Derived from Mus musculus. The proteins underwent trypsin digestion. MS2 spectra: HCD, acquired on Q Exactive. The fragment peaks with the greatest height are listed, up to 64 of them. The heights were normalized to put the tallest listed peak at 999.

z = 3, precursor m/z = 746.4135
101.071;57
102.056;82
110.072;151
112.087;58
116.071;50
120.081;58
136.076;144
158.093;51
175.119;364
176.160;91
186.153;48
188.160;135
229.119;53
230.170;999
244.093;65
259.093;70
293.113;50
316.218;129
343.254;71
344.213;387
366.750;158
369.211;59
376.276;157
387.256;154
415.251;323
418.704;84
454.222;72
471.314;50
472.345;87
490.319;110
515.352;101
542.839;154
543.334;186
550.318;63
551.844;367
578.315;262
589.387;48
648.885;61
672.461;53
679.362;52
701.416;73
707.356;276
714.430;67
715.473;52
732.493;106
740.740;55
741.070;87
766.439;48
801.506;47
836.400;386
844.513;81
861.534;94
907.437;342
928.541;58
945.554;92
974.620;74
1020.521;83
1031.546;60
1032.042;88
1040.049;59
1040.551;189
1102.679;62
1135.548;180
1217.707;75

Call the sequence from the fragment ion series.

Converting the precursor at m/z 746.4135 (3+) to neutral mass gives 2236.219 Da.

y series from the C-terminal end, starting value H2O + H+ (19.018):
y1 175.119: +156.101 = R
y(n) 732.493: +557.374 = unidentified residues
y(n) 861.534: +129.041 = E
y(n) 974.620: +113.086 = L/I
y(n) 1102.679: +128.059 = Q
y(n) 1217.707: +115.028 = D
The whole peptide (MH+) lies 1019.52 above the last y ion, matching unidentified residues

Start at 1.007 (a proton) and follow the b series from the N-terminus:
b1 344.213: +343.206 = N with the terminal +229.16
b2 415.251: +71.038 = A
b3 578.315: +163.064 = Y
b4 707.356: +129.041 = E
b5 836.400: +129.044 = E
b6 907.437: +71.037 = A
b7 1020.521: +113.084 = L/I
b8 1135.548: +115.027 = D

What the steps support is [TMT6plex]-NAYEEALDQLE[557.374 Da]R; they leave the rest open. Any L could be I.

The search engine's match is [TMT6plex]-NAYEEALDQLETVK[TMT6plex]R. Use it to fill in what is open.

557.374 Da is TVK[TMT6plex], whose residues add up to 557.374.
The whole peptide comes to 2236.211 Da, against 2236.219 measured.

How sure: high, 99%
Ions assigned:
ion	m/z
Q immonium	101.071
E immonium	102.056
R-NH3 immonium	112.087
Y immonium	136.076
y1-NH3	158.093
y1	175.119
int(LD)	229.119
tag ion	230.170
int(DQ)	244.093
int(EE)	259.093
int(YE)	293.113
a1	316.218
b1	344.213
y4²⁺	366.750
a2	387.256
b2	415.251
y2-NH3	515.352
y7-H2O²⁺	542.839
y7-NH3²⁺	543.334
a3	550.318
y7²⁺	551.844
b3	578.315
a4	679.362
y10²⁺	701.416
b4	707.356
y4-NH3	715.473
y4	732.493
prec-NH3³⁺	740.740
prec-NH3³⁺ isotope	741.070
b5	836.400
y5-NH3	844.513
y5	861.534
b6	907.437
y6	974.620
b7	1020.521
y7	1102.679
b8	1135.548
y8	1217.707